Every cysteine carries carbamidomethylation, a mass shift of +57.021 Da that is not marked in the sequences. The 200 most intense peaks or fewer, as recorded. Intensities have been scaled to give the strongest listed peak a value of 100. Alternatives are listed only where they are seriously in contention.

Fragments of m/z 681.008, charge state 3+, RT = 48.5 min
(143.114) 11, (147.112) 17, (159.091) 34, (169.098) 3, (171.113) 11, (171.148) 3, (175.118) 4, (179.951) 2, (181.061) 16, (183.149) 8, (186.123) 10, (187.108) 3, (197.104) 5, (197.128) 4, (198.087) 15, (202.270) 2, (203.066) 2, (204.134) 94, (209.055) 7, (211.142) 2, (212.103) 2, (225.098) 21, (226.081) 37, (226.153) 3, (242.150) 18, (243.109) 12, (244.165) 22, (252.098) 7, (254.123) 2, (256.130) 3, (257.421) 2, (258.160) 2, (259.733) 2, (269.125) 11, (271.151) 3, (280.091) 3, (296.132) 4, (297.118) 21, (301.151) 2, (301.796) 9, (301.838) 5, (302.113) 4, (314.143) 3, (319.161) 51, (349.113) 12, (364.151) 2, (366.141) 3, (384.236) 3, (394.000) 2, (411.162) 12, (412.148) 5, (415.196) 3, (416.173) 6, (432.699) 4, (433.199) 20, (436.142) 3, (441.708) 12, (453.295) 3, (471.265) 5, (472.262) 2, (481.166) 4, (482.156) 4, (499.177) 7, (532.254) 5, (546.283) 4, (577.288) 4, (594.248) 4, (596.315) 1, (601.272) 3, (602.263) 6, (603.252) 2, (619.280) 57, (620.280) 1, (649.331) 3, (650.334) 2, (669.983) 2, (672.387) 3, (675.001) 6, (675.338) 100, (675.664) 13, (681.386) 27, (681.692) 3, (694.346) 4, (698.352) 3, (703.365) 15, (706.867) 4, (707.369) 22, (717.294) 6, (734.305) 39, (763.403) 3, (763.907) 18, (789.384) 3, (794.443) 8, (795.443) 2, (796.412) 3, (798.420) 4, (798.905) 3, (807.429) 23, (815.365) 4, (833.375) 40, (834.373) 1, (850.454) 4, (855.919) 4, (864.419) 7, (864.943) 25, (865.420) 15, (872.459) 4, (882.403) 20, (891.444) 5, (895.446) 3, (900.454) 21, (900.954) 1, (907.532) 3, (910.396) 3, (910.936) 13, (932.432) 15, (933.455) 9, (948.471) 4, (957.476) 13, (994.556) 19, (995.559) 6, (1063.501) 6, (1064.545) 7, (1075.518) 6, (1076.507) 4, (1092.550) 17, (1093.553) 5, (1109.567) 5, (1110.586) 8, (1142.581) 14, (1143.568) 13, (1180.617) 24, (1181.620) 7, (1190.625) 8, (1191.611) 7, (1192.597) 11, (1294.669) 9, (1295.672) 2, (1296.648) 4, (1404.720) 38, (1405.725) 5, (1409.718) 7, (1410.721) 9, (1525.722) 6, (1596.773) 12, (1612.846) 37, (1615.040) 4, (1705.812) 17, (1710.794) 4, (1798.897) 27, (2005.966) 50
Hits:
1) QNADSLNRPIVVDWNN[+0.9840]GK (99%)
Modifications: deamidation on N16
Calculated monoisotopic mass: 2040.0025 Da
Explained intensity: 56%
Cleavages seen: 14 of 17
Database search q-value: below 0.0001
From protein: Uncharacterized protein (SMACR_05767, A0A8S8ZRZ6)
Position in protein: 97-114
Order not shown by the fragments: Q1-N2, N7-R8, P9-I10
Fragment ions: y1 147.11 | immonium W 159.09 | int. PI-CO 183.15 | y2-H2O 186.12 | y2-NH3 187.11 | int. DS 203.07 | y2 204.13 | int. PI 211.14 | b2-H2O 225.10 | b2-NH3 226.08 | b2 243.11 | int. NR 271.15 | b3-H2O 296.13 | b3-NH3 297.12 | y3-H2O 301.15 | int. DW 302.11 | b3 314.14 | y3 319.16 | int. LNR 384.24 | b4-H2O 411.16 | b4-NH3 412.15 | y4-H2O 415.20 | y4-NH3 416.17 | y4 433.20 | b8-NH3++ 441.71 | int. SLNR 471.27 | b5-NH3 499.18 | b10-H2O++ 546.28 | b11-NH3++ 596.32 | y5-NH3 602.26 | y5 619.28 | y5 iso1 620.28 | precursor-H2O+++ 675.00 | precursor-NH3+++ 675.34 | y12-NH3++ 698.35 | y12++ 706.87 | y6 734.31 | y13++ 763.40 | y14-NH3++ 798.42 | y7-H2O 815.37 | y7 833.38 | y7 iso1 834.37 | y15-NH3++ 855.92 | b8-NH3 882.40 | y16-NH3++ 891.44 | b16-NH3++ 910.94 | y8 932.43 | y17-NH3++ 948.47 | b10-NH3 1092.55 | b10-NH3 iso1 1093.55 | b10 1109.57 | y10 1142.58 | b11-H2O 1190.63 | b11-NH3 1191.61 | b13-H2O 1404.72 | b13-H2O iso1 1405.73 | y14 1612.85 | b15-NH3 1705.81 | y16 1798.90

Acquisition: Organism of origin: Sordaria macrospora. Sample conditions: strain: R19027 (wild type); genotype: wild type; genome: PRJNA391581; material: mycelium; time: 7 days; medium: BMM liquid medium; method: trypsin digestion, pH 8. The protease here was trypsin.